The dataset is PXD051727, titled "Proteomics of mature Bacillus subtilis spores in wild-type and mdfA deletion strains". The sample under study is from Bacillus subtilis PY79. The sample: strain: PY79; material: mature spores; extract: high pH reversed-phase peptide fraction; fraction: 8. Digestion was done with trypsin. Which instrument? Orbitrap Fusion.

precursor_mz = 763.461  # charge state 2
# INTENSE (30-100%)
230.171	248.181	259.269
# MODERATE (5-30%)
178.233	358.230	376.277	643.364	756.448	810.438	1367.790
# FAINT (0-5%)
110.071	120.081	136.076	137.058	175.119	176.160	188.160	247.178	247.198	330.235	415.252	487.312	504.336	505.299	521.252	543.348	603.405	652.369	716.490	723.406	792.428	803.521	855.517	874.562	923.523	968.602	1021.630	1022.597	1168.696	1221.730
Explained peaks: whole tag (230.17) | y1 (376.28) | b5 (810.44) | b1 (358.23) | y2 (504.34) | b2 (505.30) | b3 (652.37) | b4 (723.41) | b6 (923.52) | b7 (1022.60) | a1 (330.24) | y3 (603.41) | y5 (803.52) | imm F (120.08) | y8 (1168.70) | y7 (1021.63) | y6 (874.56) | y4 (716.49) | b5-H2O (792.43) | y2-NH3 (487.31)
First choice: (+229.16)-QFFASLVQK(+229.16) (firm, 99%)
Modifications: a TMT 6/10/11-plex tag on the N-terminus and a TMT 6/10/11-plex tag on K9; Formula: C67[13C]8H118N14[15N]2O17; Protein: L-glutamine--4-(methylsulfanyl)-2-oxobutanoate aminotransferase (mtnE, O31665); Position in protein: 15-23; Order not shown by the fragments: none